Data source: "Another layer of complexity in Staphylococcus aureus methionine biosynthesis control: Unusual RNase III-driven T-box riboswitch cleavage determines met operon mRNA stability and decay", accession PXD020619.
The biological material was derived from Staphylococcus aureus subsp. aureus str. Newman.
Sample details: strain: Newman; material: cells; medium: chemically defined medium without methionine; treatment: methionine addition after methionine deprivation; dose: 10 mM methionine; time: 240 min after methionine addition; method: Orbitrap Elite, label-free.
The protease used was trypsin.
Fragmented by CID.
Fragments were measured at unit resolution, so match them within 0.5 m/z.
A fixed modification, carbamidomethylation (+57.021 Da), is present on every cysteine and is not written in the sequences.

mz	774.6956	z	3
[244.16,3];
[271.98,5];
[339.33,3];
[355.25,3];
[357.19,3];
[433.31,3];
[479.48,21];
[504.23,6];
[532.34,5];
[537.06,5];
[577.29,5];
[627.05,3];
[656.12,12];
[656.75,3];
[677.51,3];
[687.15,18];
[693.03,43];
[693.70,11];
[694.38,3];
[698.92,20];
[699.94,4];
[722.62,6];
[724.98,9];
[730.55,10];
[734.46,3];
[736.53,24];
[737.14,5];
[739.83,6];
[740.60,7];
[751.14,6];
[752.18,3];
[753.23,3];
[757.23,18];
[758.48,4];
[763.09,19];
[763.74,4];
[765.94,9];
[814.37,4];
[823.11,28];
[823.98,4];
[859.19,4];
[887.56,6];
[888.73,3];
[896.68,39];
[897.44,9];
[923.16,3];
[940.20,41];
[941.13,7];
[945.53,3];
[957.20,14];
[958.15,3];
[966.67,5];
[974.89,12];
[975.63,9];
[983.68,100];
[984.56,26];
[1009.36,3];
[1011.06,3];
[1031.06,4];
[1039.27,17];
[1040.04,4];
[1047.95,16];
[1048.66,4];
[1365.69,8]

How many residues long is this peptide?
Peptide length = 20 residues.

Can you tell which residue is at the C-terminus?
It is arginine (R).

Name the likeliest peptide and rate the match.
DLQSSFSNKNEDTANENRPR
Certainty: 99%

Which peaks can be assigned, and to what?
* 357.19 = b3
* 479.48 = y8 2+
* 504.23 = b9 2+
* 656.12 = y17 3+
* 693.03 = y18-H2O 3+ or y18-NH3 3+
* 698.92 = y18 3+
* 722.62 = y12 2+
* 724.98 = b13-H2O 2+
* 730.55 = y19-H2O 3+
* 736.53 = y19 3+
* 823.11 = y14 2+
* 896.68 = y15 2+
* 940.20 = y16 2+
* 957.20 = y8
* 958.15 = y8 13C
* 974.89 = y17-H2O 2+ or y17-NH3 2+
* 983.68 = y17 2+
* 1047.95 = y18 2+
* 1365.69 = b12

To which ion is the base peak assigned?
Ion: y17 2+. m/z: 983.68. Corresponds to the last 17 residues (SSFSNKNEDTANENRPR), charge 2+.